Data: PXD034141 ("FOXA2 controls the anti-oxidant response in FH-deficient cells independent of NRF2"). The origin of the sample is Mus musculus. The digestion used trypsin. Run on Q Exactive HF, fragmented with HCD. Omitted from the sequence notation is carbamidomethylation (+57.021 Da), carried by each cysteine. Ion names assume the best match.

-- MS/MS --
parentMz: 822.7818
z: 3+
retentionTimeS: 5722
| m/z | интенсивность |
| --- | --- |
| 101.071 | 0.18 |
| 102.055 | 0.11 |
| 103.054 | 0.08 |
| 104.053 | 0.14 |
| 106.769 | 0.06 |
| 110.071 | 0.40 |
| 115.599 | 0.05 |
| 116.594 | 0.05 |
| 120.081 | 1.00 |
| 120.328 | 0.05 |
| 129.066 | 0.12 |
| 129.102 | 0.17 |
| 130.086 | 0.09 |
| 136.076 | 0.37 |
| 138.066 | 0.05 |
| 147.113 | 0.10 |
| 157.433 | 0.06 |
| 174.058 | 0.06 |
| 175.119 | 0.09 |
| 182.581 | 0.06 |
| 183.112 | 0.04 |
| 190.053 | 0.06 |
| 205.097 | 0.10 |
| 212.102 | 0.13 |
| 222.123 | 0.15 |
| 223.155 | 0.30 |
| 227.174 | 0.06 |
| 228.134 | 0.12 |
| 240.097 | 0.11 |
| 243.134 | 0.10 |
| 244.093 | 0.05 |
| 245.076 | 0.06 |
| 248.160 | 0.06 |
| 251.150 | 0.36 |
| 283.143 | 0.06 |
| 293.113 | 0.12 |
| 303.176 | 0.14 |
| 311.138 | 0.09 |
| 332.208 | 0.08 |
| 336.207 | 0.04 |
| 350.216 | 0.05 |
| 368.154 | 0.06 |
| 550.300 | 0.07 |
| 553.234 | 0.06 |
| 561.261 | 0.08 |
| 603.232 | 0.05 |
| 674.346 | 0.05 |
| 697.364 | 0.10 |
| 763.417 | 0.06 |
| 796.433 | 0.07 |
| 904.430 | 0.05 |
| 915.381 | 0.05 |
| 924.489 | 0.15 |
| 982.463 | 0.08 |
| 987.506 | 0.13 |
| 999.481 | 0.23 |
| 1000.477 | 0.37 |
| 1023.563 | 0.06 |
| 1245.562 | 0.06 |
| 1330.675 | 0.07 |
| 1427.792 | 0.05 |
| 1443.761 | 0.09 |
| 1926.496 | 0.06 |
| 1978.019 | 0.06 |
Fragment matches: 147.11 (y1 +K), 248.16 (y2 +T), 763.42 (y7), 987.51 (y9 +SH), 1330.68 (y12 +ETL), 1443.76 (y13 +L), 251.15 (b2 +HL), 350.22 (b3 +V), 550.30 (b5 +AE), 697.36 (b6 +F), 796.43 (b7 +V), 924.49 (b8 +Q), 1023.56 (b9 +V), 129.10 (y1-H2O), 130.09 (y1-NH3), 332.21 (b3-H2O), 223.16 (a2), 228.13 (internal-VQ), 243.13 (internal-LE), 101.07 (Imm-Q), 102.06 (Imm-E), 110.07 (Imm-H), 120.08 (Imm-F)
Ranked matches:
* HLVAEFVQVLETLSHDSLVTTK - confident
Calculated mass: 2465.3166 Da
Precursor mass error: +2.8 ppm
Share of listed intensity explained: 51%
Backbone bonds with an ion: 12 of 21
Protein match: CCAAT/enhancer-binding protein zeta (Cebpz, P53569)
Measured neutral mass: 2465.324 Da